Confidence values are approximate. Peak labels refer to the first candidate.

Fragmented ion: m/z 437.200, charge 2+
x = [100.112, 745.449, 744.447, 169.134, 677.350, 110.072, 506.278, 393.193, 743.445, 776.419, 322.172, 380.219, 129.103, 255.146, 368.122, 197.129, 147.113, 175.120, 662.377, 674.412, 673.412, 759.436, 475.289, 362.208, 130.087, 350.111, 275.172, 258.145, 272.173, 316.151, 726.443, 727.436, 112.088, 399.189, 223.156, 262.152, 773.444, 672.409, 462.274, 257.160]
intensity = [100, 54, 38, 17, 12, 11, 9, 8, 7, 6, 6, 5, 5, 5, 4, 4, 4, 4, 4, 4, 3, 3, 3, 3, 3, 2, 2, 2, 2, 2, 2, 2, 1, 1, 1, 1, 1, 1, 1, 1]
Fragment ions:
110.072,immonium H
112.088,immonium R-NH3
175.120,y1
262.152,y2
322.172,y5²⁺
350.111,b3-H2O
368.122,b3
393.193,y3
506.278,y4
Ranking:
#1 DDHIMSR, 85%
#2 something else, 15%
Modifications: none
Chemical formula: C34H56N12O13S
Theoretical neutral mass: 872.3811 Da
Intensity explained: 14%
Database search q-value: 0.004
From protein: Large ribosomal subunit protein mL44 (MRPL3, P36516)
Taxon: Saccharomyces cerevisiae
Specificity: one end was not made by the enzyme
Order not fixed by the main ion series: none

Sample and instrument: The specimen is from Saccharomyces cerevisiae. Sample conditions: material: mitochondria; genotype: fmp40 deletion; method: Orbitrap Exploris 480, DDA positive mode. Protease for the digest: trypsin. Acquired with HCD fragmentation.